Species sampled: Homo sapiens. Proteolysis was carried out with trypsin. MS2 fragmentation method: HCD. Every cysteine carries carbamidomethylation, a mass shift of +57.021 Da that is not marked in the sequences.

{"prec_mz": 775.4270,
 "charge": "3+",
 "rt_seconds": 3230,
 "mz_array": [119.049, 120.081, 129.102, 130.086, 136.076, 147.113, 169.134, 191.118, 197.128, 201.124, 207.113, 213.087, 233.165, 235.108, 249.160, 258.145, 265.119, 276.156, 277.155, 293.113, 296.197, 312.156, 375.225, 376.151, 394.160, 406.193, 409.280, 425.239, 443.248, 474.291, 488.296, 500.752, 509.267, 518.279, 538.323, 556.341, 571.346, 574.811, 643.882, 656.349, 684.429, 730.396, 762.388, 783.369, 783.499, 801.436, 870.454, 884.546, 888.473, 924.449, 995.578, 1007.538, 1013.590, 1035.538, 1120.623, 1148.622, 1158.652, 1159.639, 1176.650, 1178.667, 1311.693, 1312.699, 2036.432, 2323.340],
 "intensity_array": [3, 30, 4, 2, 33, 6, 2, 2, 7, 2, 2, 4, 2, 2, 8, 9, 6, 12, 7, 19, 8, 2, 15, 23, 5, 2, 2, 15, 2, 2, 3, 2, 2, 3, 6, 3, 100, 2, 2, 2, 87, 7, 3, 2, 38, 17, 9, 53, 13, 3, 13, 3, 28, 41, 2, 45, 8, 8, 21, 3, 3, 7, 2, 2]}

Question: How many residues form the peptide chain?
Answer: 20 residues in total.

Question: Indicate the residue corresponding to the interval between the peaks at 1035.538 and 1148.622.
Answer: Difference 113.084, in line with leucine or isoleucine (L/I) (residue mass 113.084).

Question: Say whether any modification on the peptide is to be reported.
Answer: No, none.

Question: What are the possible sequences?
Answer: AFIRQNASFLYETVLPVVEK
Confidence: 99%

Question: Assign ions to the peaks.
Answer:
| m/z | ion |
|---|---|
| 120.08 | imm(F) |
| 129.10 | y1-H2O |
| 130.09 | y1-NH3 |
| 136.08 | imm(Y) |
| 147.11 | y1 |
| 169.13 | PV-CO internal |
| 191.12 | a2 |
| 197.13 | PV internal |
| 201.12 | TV internal |
| 207.11 | SF-CO internal |
| 235.11 | SF internal |
| 249.16 | LY-CO internal |
| 258.15 | y2-H2O |
| 265.12 | YE-CO internal |
| 276.16 | y2 |
| 277.16 | LY internal |
| 293.11 | YE internal |
| 296.20 | PVV internal |
| 375.23 | y3 |
| 376.15 | YET-H2O internal |
| 394.16 | YET internal |
| 409.28 | VLPV internal |
| 425.24 | PVVE internal |
| 443.25 | ETVL internal |
| 474.29 | y4 |
| 488.30 | b4 |
| 509.27 | b9-H2O^2 |
| 518.28 | b9^2 |
| 571.35 | y5 |
| 574.81 | b10^2 |
| 656.35 | b11^2 |
| 684.43 | y6 |
| 730.40 | b6 |
| 762.39 | b13-H2O^2 |
| 783.50 | y7 |
| 801.44 | b7 |
| 870.45 | b8-H2O |
| 884.55 | y8 |
| 888.47 | b8 |
| 995.58 | y9-H2O |
| 1007.54 | a9 |
| 1013.59 | y9 |
| 1035.54 | b9 |
| 1120.62 | a10 |
| 1148.62 | b10 |
| 1158.65 | y10-H2O |
| 1176.65 | y10 |
| 1311.69 | b11 |

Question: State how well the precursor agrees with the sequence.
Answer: The expected m/z is 775.4265, making the error +0.7 ppm.